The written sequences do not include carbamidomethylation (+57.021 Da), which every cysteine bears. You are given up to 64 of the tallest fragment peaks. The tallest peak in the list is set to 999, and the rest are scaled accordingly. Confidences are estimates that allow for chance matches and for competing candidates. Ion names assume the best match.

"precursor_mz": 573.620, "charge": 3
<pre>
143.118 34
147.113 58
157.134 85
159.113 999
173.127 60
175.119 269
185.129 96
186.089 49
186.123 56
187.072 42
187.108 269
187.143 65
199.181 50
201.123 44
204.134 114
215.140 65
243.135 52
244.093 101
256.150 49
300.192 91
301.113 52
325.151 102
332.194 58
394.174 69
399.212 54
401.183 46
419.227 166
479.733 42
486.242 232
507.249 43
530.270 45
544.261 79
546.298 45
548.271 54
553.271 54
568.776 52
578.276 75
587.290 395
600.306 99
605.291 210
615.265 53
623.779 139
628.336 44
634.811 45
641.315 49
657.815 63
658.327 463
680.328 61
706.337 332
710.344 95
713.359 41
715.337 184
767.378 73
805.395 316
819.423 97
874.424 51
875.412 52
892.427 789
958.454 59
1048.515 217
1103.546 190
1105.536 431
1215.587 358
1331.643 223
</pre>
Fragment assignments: 175.119 is y1, 399.212 is y3, 486.242 is y4, 587.290 is y5, 658.327 is y6, 805.395 is y7, 892.427 is y8, 1048.515 is y9, 1105.536 is y10, 553.271 is y10(2+), 187.108 is b2, 300.192 is b3, 874.424 is y8-18, 159.113 is a2, 157.134 is internal LA-28, 185.129 is internal LA, 186.089 is internal QG, 187.072 is internal AD, 244.093 is internal DQ, 301.113 is internal DQG
Putative peptide: SVLADQGK[+27.9949]SFATSSHR
Match confidence: 0.90
Mods: formylation on K8; Elemental formula: C72H115N23O26; Calculated monoisotopic mass: 1717.8384 Da; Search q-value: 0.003; From protein: Bcl-2-associated transcription factor 1 (Bclaf1, Q8K019); Protein's organism: Mus musculus; Observed mass: 1717.838 Da; Residues whose order the peaks leave open: S1-V2, A4-Q6, S14-H15

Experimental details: The study's record names Homo sapiens and Mus musculus. Conditions of this sample: material: testis lysate; treatment: control IgG pull-down. Proteins were proteolysed with trypsin. Instrument for these spectra: Orbitrap Fusion Lumos. The software merged each recognised isotope cluster into one peak at charge 1.